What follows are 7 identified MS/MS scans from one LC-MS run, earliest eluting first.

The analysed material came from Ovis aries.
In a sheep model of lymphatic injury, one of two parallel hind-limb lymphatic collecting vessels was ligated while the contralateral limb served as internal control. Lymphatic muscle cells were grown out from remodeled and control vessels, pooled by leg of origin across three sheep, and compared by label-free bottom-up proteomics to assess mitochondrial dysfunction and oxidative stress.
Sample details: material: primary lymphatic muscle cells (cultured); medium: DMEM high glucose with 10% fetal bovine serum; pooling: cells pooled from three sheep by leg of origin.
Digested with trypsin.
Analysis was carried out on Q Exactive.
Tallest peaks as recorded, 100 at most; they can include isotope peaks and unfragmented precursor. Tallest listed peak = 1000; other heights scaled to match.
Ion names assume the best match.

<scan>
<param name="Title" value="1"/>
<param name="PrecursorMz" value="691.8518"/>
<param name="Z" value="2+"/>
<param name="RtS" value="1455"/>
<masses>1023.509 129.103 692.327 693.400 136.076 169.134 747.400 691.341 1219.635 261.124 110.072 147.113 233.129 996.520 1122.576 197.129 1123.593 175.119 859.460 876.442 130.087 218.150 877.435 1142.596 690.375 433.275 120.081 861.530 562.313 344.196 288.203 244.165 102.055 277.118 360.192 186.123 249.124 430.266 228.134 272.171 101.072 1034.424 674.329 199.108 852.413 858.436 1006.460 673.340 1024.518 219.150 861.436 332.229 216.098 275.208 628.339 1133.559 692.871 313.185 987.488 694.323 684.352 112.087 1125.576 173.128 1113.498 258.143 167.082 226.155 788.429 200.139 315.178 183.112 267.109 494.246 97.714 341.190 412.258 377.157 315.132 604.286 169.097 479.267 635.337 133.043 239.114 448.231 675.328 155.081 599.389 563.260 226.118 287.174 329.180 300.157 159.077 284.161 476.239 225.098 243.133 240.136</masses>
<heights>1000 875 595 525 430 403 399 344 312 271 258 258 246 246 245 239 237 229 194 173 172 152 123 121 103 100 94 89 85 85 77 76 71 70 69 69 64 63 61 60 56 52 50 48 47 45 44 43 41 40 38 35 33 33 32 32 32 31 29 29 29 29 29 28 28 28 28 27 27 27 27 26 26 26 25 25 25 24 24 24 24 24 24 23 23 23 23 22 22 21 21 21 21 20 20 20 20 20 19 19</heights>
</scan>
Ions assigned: y1 +K at 147.11; y2 +K at 275.21; y3 +G at 332.23; y4 +T at 433.28; y7 +GQE at 747.40; y8 +E at 876.44; y9 +F at 1023.51; y10 +V at 1122.58; y11 +P at 1219.64; b2 +YP at 261.12; b3 +V at 360.19; y1-H2O at 129.10; y1-NH3 at 130.09; y8-H2O at 858.44; a2 at 233.13; internal TG at 159.08; internal PV-CO at 169.13; internal GK at 186.12; internal PV at 197.13; internal FE-CO at 249.12; internal FE at 277.12; internal TGK at 287.17; internal EGQ at 315.13; internal PVF at 344.20; imm. Q at 101.07; imm. E at 102.06; imm. F at 120.08; imm. Y at 136.08; y9 isotope at 1024.52
Peptide: YPVFEGQETGKK
Confidence: confident, 99%
Precursor mass error: +0.9 ppm

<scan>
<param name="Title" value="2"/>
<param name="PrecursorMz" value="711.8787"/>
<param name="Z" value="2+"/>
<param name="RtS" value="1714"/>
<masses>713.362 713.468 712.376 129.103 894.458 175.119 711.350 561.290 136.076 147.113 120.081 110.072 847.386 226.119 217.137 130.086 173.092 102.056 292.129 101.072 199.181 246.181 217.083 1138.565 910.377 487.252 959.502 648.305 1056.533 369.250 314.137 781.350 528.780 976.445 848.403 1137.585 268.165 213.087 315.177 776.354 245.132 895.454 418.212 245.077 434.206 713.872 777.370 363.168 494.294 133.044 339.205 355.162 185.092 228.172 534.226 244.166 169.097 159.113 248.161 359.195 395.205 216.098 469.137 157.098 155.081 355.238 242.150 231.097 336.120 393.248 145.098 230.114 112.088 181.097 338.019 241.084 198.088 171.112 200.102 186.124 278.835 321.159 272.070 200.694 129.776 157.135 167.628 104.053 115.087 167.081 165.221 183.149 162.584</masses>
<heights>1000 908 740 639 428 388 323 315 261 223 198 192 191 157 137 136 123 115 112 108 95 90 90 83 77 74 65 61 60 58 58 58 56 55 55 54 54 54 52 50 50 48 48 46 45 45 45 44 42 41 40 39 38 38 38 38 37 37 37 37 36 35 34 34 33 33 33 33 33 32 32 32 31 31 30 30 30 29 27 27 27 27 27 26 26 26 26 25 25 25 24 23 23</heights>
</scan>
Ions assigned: y1 +K at 147.11; y2 +V at 246.18; y3 +F at 393.25; y4 +T at 494.29; y8 at 894.46; y10 +DK at 1137.59; b2 +AT at 173.09; y1-H2O at 129.10; y1-NH3 at 130.09; y2-H2O at 228.17; b2-H2O at 155.08; b3-H2O at 268.17; a2 at 145.10; imm. E at 102.06; imm. F at 120.08; y8 isotope at 895.45
Peptide: ATLDKPSSETFVK
Confidence: confident, 99%
Precursor mass error: +1.9 ppm
From protein: Hydroxysteroid 17-beta dehydrogenase 12 (HSD17B12, A0AC11DS76)

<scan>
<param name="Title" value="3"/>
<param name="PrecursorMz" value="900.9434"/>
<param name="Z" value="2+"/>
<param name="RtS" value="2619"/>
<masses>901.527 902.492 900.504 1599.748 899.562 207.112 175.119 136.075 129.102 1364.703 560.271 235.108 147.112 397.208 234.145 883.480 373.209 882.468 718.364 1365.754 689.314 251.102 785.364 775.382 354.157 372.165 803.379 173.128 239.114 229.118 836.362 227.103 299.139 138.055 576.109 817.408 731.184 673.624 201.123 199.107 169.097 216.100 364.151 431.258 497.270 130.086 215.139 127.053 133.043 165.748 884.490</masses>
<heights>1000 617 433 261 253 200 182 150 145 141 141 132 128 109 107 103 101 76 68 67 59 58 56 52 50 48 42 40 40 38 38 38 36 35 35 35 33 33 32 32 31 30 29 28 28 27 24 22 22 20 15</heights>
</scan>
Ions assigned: y1 +K at 147.11; y2 +S at 234.15; y3 +Y at 397.21; y4 +Y at 560.27; y5 +E at 689.31; b2 +AY at 235.11; b3 +H at 372.17; y1-H2O at 129.10; y1-NH3 at 130.09; b3-H2O at 354.16; b7-H2O at 785.36; a2 at 207.11; internal TP at 199.11; internal VE-CO at 201.12; internal VE at 229.12; internal HT at 239.11; internal YS at 251.10; imm. Y at 136.08
Peptide: AYHTQTTPLVEYYSK
Confidence: confident, 99%
Precursor mass error: -0.4 ppm
From protein: Adenylate kinase 2 (AK2, A0AC11C3V2)

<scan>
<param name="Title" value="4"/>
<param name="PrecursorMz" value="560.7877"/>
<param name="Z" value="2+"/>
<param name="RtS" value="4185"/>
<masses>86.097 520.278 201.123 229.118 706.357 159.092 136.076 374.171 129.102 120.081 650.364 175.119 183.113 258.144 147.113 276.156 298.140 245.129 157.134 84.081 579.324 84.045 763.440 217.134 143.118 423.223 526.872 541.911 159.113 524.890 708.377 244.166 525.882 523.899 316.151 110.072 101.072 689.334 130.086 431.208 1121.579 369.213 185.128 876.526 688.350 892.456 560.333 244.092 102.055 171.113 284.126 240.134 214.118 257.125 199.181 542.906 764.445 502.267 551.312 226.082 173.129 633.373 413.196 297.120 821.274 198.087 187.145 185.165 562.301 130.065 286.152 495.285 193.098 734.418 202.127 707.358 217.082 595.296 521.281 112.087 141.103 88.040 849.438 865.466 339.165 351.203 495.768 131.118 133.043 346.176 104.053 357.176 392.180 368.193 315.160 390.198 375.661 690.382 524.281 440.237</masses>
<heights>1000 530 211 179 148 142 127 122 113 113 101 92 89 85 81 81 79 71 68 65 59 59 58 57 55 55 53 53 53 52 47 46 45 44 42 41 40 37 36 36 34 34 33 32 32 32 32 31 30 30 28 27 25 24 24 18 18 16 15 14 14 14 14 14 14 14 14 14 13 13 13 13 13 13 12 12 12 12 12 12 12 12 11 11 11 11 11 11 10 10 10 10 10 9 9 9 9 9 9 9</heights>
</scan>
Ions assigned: y1 +K at 147.11; y2 +E at 276.16; y3 +F at 423.22; y4 +P at 520.28; y5 +W at 706.36; y7 +SV at 892.46; b2 +ID at 229.12; b3 +S at 316.15; y1-H2O at 129.10; y1-NH3 at 130.09; y2-H2O at 258.14; y4-H2O at 502.27; y5-H2O at 688.35; y5-NH3 at 689.33; b3-H2O at 298.14; a2 at 201.12; internal PF-CO at 217.13; internal PF at 245.13; internal PFE at 374.17; internal WPF at 431.21; imm. E-H2O at 84.05; imm. K-NH3 at 84.08; imm. L/I at 86.10; imm. D at 88.04; imm. E at 102.06; imm. F at 120.08; imm. W at 159.09; a2 isotope at 202.13; y4 isotope at 521.28; y5 isotope at 707.36
Peptide: IDSVWPFEK
Confidence: confident, 99%
Precursor mass error: +0.7 ppm

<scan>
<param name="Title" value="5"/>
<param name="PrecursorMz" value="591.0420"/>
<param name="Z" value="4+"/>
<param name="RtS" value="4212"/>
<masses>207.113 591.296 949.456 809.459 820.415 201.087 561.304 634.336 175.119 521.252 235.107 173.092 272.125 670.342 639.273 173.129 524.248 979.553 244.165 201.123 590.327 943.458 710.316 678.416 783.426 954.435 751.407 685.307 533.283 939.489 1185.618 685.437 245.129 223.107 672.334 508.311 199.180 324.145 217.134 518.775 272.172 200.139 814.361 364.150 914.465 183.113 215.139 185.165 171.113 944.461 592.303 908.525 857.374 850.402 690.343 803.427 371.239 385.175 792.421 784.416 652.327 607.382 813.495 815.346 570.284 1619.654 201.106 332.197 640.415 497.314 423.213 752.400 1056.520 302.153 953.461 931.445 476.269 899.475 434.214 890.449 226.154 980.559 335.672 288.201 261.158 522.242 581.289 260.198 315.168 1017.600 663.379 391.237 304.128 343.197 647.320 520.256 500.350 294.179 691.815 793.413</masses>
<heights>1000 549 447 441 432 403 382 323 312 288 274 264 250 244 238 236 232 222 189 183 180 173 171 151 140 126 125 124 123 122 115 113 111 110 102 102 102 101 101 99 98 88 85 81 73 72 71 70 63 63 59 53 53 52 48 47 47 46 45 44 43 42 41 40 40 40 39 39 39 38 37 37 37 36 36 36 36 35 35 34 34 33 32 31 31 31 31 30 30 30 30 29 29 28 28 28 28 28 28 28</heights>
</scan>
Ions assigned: y1 +R at 175.12; y2 +P at 272.17; y4 +FN at 533.28; y5 +H at 670.34; y5++ at 335.67; y6 +L at 783.43; y7 +C(+57.02) at 943.46; y14++ at 850.40; b2 +SF at 235.11; y8-NH3++ at 520.26; y11-NH3++ at 691.82; b3-H2O at 304.13; a2 at 207.11; internal SLN at 315.17; y7 isotope at 944.46
Peptide: SFSLNLGKDDNNLC(+57.02)LHFNPR
Confidence: fairly confident, 90%
Precursor mass error: +2.4 ppm
Further peaks fit a co-eluting peptide: AEAVMAVFLTK, 2+, precursor 590.33. Ions: b2 at 201.09; b3 at 272.13; y4 at 508.31; y5 at 607.38; b7 at 672.33; y6 at 678.42; y7 at 809.46; y8 at 908.53

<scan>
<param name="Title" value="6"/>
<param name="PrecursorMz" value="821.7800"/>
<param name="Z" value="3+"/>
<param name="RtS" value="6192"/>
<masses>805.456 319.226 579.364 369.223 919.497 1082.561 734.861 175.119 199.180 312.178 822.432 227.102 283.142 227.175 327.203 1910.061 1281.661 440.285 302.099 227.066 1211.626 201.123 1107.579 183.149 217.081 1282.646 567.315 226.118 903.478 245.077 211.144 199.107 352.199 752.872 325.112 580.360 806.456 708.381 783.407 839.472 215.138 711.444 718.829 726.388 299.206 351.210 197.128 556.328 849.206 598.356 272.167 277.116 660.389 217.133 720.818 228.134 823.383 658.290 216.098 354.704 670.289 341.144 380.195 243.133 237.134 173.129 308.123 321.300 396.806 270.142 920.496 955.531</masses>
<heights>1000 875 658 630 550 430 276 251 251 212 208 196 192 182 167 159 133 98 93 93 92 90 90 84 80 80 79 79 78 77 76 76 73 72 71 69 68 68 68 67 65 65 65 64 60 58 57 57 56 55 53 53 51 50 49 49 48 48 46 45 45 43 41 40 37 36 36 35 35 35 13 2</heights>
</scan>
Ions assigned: y1 +R at 175.12; y2 +P at 272.17; y3 +P at 369.22; y5 +PL at 579.36; y6++ +E at 354.70; y7 +P at 805.46; y8 +N at 919.50; y9 +Y at 1082.56; y11 +AQ at 1281.66; b2 +IL at 227.18; b5 +GGV at 440.29; b8 +ISA at 711.44; y3-NH3 at 352.20; a2 at 199.18; internal IS-CO at 173.13; internal PL-CO at 183.15; internal PE-CO at 199.11; internal IS at 201.12; internal PL at 211.14; internal SE at 217.08; internal PE at 227.10; internal LGG at 228.13; internal LGGV at 327.20; internal NPE at 341.14; y7 isotope at 806.46; y8 isotope at 920.50
Peptide: ILGGVISAISEAAAQYNPEPLPPR
Confidence: confident, 99%
Precursor mass error: +0.5 ppm

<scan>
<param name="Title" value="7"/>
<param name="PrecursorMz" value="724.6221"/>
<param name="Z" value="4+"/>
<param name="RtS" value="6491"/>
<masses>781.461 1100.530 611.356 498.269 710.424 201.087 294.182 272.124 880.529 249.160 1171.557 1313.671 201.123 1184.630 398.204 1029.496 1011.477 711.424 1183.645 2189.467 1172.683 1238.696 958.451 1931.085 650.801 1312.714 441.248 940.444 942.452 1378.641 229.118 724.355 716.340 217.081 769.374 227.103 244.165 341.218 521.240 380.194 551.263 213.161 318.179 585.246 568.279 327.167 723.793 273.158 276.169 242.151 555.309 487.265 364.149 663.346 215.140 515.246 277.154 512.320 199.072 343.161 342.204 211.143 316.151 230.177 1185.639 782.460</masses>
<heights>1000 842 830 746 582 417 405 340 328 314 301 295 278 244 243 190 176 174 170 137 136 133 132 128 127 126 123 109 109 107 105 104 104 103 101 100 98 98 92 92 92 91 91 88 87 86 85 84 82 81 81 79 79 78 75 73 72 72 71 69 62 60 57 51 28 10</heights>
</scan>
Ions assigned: y2 +FK at 294.18; y3 +F at 441.25; y4 +G at 498.27; y5 +I at 611.36; y6 +V at 710.42; y7 +A at 781.46; y8 +V at 880.53; y11 +SSE at 1183.65; b4 at 327.17; b5 +A at 398.20; b11 at 958.45; b12 +A at 1029.50; b13 +A at 1100.53; b14 +A at 1171.56; y2-H2O at 276.17; y2-NH3 at 277.15; b5-H2O at 380.19; b7-H2O at 568.28; b11-H2O at 940.44; b12-H2O at 1011.48; internal ES-H2O at 199.07; internal AE at 201.09; internal LS at 201.12; internal LV at 213.16; internal TL at 215.14; internal ES at 217.08; internal VE at 229.12; internal AAE at 272.12; internal LSD at 316.15; internal AVIG at 341.22; internal LVE at 342.20; internal AAAE at 343.16; y6 isotope at 711.42; y7 isotope at 782.46
Peptide: TGPAASTLSDGAAAEALVESSEVAVIGFFK
Confidence: fairly confident, 90%
Precursor mass error: +1.5 ppm